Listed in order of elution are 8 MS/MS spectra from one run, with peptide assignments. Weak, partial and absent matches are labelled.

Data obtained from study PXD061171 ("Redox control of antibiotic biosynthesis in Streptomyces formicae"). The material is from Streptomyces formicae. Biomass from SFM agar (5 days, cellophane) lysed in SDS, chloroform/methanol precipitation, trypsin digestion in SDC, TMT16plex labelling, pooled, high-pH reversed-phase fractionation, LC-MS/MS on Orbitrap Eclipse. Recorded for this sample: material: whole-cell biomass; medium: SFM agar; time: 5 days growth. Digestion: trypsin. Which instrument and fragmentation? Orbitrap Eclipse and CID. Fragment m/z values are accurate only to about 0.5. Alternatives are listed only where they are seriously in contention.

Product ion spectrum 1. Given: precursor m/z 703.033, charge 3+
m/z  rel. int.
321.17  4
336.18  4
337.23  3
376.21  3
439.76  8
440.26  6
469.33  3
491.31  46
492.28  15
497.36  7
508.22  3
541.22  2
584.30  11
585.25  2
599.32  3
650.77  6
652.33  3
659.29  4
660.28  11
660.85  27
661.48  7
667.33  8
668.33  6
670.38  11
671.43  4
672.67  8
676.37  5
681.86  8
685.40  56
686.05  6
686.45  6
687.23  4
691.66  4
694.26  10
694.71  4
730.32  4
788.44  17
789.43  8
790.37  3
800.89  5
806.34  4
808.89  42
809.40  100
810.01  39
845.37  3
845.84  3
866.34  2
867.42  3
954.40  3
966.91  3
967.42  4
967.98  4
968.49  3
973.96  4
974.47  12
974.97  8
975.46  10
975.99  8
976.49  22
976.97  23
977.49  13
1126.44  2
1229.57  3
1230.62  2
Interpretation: (tmtpro)-ADPAEPQSEAGPRPAPGR 90%
Theoretical neutral mass: 2106.0779 Da
Order not shown by the fragments: P3-A4, P6-E9, A10-R13, P14-R18
Assigned peaks:
mz,ion
497.36,y5+
439.76,y9++
660.28,y13++
809.40,y16++
376.21,b1+
491.31,b2+
659.29,b4+
788.44,b5+
1229.57,b9+
670.38,b11-H2O++
492.28,b2+ isotope
1230.62,b9+ isotope

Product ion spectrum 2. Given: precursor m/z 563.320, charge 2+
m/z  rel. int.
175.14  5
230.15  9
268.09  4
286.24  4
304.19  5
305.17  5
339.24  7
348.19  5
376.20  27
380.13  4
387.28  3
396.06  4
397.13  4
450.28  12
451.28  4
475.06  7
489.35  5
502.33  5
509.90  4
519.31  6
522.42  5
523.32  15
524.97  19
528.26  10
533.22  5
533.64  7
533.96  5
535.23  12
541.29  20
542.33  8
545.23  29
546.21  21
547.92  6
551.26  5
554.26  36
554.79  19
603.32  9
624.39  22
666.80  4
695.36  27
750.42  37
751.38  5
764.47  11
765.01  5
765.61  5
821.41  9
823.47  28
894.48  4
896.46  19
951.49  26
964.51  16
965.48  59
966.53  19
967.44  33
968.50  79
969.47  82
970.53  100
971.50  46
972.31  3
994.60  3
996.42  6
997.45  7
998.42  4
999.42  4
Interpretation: (tmtpro)-AFTAQQR 90%
Theoretical neutral mass: 1124.6263 Da
Order not shown by the fragments: none
Assigned peaks:
mz,ion
175.14,y1+
502.33,y4+
603.32,y5+
750.42,y6+
376.20,b1+
523.32,b2+
624.39,b3+
695.36,b4+
823.47,b5+
951.49,b6+
286.24,y2-NH3+
348.19,a1+
554.26,precursor-H2O++
751.38,y6+ isotope

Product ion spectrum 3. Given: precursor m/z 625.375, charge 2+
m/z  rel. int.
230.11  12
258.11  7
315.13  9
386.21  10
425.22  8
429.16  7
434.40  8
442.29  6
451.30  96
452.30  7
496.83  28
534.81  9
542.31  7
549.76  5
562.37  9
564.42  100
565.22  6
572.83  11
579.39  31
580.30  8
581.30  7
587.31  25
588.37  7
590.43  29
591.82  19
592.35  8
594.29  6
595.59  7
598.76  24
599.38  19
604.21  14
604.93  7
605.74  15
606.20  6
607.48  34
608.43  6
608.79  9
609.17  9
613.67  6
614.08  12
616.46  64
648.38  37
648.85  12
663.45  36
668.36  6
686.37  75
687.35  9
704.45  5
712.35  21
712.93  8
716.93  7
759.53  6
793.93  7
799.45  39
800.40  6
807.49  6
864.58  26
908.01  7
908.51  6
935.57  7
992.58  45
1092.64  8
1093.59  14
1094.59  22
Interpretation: no reliable match

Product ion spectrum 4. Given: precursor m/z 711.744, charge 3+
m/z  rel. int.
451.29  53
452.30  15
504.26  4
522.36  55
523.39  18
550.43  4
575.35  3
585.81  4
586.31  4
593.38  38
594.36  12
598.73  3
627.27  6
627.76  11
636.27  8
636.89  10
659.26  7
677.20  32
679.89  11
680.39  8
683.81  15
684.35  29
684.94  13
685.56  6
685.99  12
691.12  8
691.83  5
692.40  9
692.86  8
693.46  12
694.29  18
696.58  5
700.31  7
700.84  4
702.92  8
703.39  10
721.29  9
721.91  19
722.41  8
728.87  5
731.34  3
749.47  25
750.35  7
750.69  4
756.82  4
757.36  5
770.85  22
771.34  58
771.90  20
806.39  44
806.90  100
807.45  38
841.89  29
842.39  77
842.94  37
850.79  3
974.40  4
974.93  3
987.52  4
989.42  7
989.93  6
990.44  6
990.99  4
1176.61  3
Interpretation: (tmtpro)-HAAGESIEATLGVAAK(tmtpro) 95%
Theoretical neutral mass: 2132.2087 Da
Order not shown by the fragments: H1-E8
Assigned peaks:
mz,ion
451.29,y1+
522.36,y2+
593.38,y3+
692.40,y4+
749.47,y5+
550.43,b8++
585.81,b9++
636.27,b10++
692.86,b11++
721.29,b12++
771.34,b13++
806.90,b14++
842.39,b15++
575.35,y3-H2O+
683.81,b11-H2O++
452.30,y1+ isotope
523.39,y2+ isotope
594.36,y3+ isotope
750.35,y5+ isotope

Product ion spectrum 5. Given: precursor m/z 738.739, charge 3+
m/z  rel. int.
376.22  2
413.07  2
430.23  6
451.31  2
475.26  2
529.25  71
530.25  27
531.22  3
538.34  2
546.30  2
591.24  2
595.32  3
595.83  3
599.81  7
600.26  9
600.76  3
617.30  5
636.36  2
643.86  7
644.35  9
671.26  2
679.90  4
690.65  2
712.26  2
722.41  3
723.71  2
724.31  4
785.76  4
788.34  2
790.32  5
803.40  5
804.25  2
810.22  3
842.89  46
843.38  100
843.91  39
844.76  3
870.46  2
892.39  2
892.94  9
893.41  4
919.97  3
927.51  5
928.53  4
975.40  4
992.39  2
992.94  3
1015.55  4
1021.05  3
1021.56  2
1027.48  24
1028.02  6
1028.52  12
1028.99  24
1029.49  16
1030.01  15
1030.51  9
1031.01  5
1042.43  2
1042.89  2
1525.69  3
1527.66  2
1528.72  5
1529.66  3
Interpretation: no reliable match

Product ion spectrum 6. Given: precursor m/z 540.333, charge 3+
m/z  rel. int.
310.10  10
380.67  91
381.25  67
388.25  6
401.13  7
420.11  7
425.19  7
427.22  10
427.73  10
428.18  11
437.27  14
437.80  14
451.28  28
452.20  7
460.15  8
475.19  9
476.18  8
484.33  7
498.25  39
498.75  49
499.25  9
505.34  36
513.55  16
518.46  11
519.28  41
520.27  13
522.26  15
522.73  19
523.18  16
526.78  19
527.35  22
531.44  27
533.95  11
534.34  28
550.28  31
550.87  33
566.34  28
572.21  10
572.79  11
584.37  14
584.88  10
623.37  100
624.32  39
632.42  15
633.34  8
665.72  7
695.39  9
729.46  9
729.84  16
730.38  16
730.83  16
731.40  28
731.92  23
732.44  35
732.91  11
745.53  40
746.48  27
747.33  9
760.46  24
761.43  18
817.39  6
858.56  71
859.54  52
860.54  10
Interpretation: (tmtpro)-VDILLHGDK(tmtpro) with an M+1 precursor 90%
Theoretical neutral mass: 1616.9747 Da
Order not shown by the fragments: V1-D2
Assigned peaks:
mz,ion
451.28,y1+
566.34,y2+
623.37,y3+
760.46,y4+
380.67,y4++
437.27,y5++
550.28,y7++
519.28,b2+
632.42,b3+
745.53,b4+
858.56,b5+
498.75,b6++
526.78,b7++
584.37,b8++
534.34,precursor-H2O+++
452.20,y1+ isotope
520.27,b2+ isotope
624.32,y3+ isotope

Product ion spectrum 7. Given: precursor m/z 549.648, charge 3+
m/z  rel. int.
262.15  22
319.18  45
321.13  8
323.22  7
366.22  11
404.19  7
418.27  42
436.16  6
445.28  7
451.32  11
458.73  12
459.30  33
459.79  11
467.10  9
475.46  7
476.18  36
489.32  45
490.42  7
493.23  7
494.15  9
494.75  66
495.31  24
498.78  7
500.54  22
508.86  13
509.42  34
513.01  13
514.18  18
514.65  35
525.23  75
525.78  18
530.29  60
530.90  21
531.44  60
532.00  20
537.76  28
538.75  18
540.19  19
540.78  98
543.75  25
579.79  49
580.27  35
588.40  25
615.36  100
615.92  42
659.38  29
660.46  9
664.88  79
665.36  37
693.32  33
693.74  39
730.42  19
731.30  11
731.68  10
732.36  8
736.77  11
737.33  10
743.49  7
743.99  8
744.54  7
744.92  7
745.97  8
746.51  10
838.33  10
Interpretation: (tmtpro)-AVANAWAAVAVGSR 90%
Theoretical neutral mass: 1645.9225 Da
Order not shown by the fragments: A1-V2, A3-A5, S13-R14
Assigned peaks:
mz,ion
262.15,y2+
319.18,y3+
418.27,y4+
489.32,y5+
588.40,y6+
659.38,y7+
730.42,y8+
458.73,y9++
475.46,b2+
530.29,b8++
579.79,b9++
615.36,b10++
664.88,b11++
693.74,b12++
494.75,b7++ or y10++
543.75,precursor-H2O+++
490.42,y5+ isotope
731.30,y8+ isotope

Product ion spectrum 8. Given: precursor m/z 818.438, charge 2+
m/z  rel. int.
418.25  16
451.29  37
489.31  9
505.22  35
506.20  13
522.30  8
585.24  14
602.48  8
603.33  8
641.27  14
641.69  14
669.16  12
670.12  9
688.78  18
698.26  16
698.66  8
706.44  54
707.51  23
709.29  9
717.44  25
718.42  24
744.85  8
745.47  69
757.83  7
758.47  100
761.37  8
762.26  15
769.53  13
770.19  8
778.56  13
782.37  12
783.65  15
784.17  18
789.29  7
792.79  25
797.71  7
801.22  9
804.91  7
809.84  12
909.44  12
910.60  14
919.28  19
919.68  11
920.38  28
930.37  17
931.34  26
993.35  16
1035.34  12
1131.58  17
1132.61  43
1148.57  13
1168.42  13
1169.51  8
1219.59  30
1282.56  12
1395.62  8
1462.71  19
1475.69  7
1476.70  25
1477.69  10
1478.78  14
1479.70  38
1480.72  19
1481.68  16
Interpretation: (tmtpro)-IAIDIWDASGDR 45% or none of these 55%
Assigned peaks:
mz,ion
505.22,y5+
919.28,y8+
418.25,b1+
489.31,b2+
602.48,b3+
717.44,b4+
1131.58,b7+
789.29,y7-NH3+
451.29,y8-H2O++
506.20,y5+ isotope